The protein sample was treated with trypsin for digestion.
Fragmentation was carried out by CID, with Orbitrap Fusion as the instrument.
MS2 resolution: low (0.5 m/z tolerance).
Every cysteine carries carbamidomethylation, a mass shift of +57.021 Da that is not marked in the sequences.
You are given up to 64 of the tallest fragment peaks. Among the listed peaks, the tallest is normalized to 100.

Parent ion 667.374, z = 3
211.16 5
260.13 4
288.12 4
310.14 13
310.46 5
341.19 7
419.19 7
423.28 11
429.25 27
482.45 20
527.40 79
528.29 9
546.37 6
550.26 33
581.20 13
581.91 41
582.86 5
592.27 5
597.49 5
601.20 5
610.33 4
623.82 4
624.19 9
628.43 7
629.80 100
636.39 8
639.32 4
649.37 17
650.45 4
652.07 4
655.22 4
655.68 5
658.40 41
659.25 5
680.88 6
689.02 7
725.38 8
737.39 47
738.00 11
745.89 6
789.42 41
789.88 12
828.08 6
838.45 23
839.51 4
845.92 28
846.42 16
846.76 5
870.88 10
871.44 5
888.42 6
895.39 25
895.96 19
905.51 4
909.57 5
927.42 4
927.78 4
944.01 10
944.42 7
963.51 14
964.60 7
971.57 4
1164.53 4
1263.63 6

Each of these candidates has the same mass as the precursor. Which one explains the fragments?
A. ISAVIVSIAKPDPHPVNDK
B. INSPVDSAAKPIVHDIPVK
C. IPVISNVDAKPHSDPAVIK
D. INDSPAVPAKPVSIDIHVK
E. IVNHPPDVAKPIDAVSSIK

C, sequence IPVISNVDAKPHSDPAVIK. b and y ions matched: 3 for A, 4 for B, 23 for C, 6 for D and 5 for E.

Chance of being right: 0.99
Fragment ions: 211.16 b2; 260.13 y2; 310.14 b3; 423.28 b4; 482.45 y9++; 527.40 y5; 528.29 y5 isotope; 546.37 y10++; 581.20 b17+++; 581.91 y11++; 629.80 y18+++; 636.39 b12++; 639.32 y12++; 689.02 y13++; 737.39 b14++; 745.89 y14++; 789.42 y15++; 838.45 b8; 839.51 b8 isotope; 845.92 y16++; 870.88 b17++; 895.39 y17++; 909.57 b9; 927.42 b18++; 944.01 y18++; 963.51 y9; 964.60 y9 isotope